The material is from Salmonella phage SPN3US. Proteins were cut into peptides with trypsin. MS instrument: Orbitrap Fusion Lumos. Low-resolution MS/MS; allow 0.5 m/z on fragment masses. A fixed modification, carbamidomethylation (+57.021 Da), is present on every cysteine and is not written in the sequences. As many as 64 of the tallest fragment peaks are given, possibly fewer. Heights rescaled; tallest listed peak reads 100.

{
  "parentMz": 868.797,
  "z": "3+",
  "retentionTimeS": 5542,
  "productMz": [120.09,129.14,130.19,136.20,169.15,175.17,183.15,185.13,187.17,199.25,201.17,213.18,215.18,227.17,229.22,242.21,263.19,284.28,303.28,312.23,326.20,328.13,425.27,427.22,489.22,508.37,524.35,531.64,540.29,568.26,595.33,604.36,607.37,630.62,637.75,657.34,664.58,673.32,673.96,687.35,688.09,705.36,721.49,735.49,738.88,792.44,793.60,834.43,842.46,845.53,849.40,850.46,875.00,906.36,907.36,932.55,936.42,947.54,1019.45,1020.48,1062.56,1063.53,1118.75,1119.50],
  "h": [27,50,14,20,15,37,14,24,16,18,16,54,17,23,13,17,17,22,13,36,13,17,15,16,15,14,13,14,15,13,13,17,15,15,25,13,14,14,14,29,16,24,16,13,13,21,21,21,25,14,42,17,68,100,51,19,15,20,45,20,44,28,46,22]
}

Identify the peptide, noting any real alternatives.
ALSHVVNILDPDVIVLGGGMSNVER [high]

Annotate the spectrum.
| m/z | ion |
|---|---|
| 175.17 | y(1) |
| 185.13 | b(2) |
| 425.27 | y(8)^2+ |
| 508.37 | b(5) |
| 604.36 | y(5) |
| 607.37 | b(6) |
| 637.75 | b(12)^2+ |
| 687.35 | b(13)^2+ |
| 721.49 | b(7) |
| 792.44 | y(7) |
| 793.60 | b(15)^2+ |
| 834.43 | b(8) |
| 849.40 | y(8) |
| 850.46 | y(8) isotope |
| 906.36 | y(9) |
| 907.36 | y(9) isotope |
| 947.54 | b(9) |
| 1019.45 | y(10) |
| 1020.48 | y(10) isotope |
| 1062.56 | b(10) |
| 1063.53 | b(10) isotope |
| 1118.75 | y(11) |